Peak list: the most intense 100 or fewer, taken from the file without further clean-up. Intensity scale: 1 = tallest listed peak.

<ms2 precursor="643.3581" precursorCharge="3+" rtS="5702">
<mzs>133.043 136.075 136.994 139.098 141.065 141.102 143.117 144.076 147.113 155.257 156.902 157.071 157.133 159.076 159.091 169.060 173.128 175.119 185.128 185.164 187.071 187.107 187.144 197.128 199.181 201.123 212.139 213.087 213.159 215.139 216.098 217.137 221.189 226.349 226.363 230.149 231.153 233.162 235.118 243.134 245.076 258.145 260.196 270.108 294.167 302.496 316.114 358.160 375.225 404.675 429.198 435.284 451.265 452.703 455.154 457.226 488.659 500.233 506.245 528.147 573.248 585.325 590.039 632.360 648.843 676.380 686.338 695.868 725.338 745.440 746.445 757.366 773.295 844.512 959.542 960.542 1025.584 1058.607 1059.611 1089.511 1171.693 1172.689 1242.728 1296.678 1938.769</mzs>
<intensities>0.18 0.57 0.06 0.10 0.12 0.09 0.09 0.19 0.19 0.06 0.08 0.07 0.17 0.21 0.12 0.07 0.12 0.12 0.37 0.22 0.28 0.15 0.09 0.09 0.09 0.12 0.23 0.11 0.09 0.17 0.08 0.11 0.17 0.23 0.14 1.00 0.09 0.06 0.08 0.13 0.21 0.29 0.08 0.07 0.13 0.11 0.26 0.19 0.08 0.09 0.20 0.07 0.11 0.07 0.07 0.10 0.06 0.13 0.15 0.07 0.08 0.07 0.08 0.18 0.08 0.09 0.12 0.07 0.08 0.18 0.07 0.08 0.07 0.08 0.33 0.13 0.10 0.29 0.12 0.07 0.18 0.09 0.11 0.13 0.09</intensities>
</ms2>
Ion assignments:
* 147.113 = y1
* 260.196 = y2
* 632.360 = y5
* 745.440 = y6
* 844.512 = y7
* 959.542 = y8
* 1058.607 = y9
* 1171.693 = y10
* 1242.728 = y11
* 258.145 = b2
* 573.248 = b5
* 686.338 = b6
* 757.366 = b7
* 230.149 = a2
* 316.114 = ADE internal
* 358.160 = DEL internal
* 429.198 = LADE internal
* 457.226 = DVLE internal
* 231.153 = a2 isotope
* 746.445 = y6 isotope
* 960.542 = y8 isotope
* 1059.611 = y9 isotope
* 1172.689 = y10 isotope
Potential peptides:
- [Carbamidomethyl]-SLADELALVDVLEDKLK [medium, 65%]
Neutral mass: 1927.052 Da

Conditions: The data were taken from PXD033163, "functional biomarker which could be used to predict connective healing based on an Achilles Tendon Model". The material is from Homo sapiens. Sample conditions: material: Achilles tendon biopsy; clinical group: acute Achilles tendon rupture; method: C18 nanoLC, Q Exactive HF, data-dependent HCD. enzyme=trypsin. Fragmentation used: HCD.